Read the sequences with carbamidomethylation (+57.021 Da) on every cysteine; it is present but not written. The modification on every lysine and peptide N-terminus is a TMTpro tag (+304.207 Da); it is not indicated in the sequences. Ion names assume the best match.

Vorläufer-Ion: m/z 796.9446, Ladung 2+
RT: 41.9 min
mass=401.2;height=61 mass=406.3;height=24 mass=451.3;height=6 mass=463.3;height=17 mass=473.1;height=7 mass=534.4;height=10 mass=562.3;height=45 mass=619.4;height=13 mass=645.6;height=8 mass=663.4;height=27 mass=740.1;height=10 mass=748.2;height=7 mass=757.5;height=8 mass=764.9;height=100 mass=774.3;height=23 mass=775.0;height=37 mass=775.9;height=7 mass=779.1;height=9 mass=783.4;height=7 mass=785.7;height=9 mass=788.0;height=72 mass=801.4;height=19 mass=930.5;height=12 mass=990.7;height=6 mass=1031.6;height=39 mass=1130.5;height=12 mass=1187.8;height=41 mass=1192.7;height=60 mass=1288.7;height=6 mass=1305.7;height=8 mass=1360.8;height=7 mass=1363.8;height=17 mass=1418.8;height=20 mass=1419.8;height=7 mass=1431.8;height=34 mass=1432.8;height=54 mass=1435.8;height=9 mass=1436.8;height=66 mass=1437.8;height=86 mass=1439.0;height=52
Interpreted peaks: y3+ 401.2; b1+ 406.3; b2+ 463.3; a3+ 534.4; b3+ 562.3; b4-H2O+ 645.6; b4+ 663.4; b5-H2O+ 774.3; y7-H2O+ 783.4; precursor-H2O++ 788.0; y7+ 801.4; y8+ 930.5; b7+ 990.7; y9+ 1031.6; y10+ 1130.5; y11+ 1187.8; b9+ 1192.7; b10-NH3+ 1288.7; b10+ 1305.7; b11+ 1418.8; b11+ isotope 1419.8
Candidate: TGVTEPTSDILR (confidence 99%)
Modifications: only the fixed ones
Formula: C62[13C]7H118N16[15N]2O24
Monoisotopic mass: 1591.8742 Da
Explained intensity: 49%
Cleavages seen: 9 of 11
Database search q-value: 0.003
Observed mass: 1591.875 Da
Stretches of unproven order: P6-T7, S8-D9

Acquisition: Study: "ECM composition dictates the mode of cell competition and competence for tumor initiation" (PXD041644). Sample source (organism): Mus musculus. Sample conditions: material: dermis. The peptides come from proteins digested with trypsin. Mass spectrometer Orbitrap Fusion Lumos, fragmentation CID. Fragment m/z values are accurate only to about 0.5.